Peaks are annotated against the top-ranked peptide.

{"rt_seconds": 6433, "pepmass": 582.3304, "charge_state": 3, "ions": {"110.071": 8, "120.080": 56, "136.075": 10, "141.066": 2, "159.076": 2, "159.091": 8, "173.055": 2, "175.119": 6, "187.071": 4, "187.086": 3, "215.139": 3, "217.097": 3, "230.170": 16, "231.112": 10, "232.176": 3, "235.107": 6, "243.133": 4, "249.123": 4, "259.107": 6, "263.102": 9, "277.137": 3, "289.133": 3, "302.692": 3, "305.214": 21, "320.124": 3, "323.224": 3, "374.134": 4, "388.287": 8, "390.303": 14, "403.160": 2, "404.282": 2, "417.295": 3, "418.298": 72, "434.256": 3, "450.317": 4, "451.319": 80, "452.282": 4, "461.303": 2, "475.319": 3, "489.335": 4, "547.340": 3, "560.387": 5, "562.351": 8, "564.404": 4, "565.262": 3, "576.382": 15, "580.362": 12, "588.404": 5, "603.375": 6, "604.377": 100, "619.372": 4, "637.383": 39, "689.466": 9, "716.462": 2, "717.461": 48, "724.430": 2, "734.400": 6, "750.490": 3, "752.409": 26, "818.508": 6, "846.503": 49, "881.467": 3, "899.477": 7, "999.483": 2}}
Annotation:
y1	451.319
y2	580.362
y3	637.383
y4	752.409
y5	899.477
b1	418.298
b2	604.377
b3	717.461
b4	846.503
y2-H2O	562.351
y3-H2O	619.372
y4-H2O	734.400
y5-H2O	881.467
a1	390.303
a2	576.382
a3	689.466
a4	818.508
int GE-CO	159.076
int DG	173.055
int GE	187.071
int IE-CO	215.139
int FD-CO	235.107
int IE	243.133
int FD	263.102
int FDG	320.124
F immonium	120.080
W immonium	159.091
tag ion	305.214
Rank 1: [+304.2071]-LWIEFDGEK[+304.2071]
Conf.: confident, 99%
Elemental formula: C70[13C]14H127N13[15N]4O22
Calculated mass: 1743.9693 Da
Bond coverage: 8 of 8
Protein: E3 ubiquitin-protein ligase NEDD4 (Nedd4, P46935)
Precursor neutral mass: 1743.969 Da

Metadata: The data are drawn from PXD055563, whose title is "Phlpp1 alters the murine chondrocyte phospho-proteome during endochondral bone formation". Source species: Mus musculus. Sample conditions: material: chondrocytes; extract: total protein (unenriched); fraction: 11. Protein cleavage by trypsin. Measurements were performed with Orbitrap Fusion Lumos as the instrument.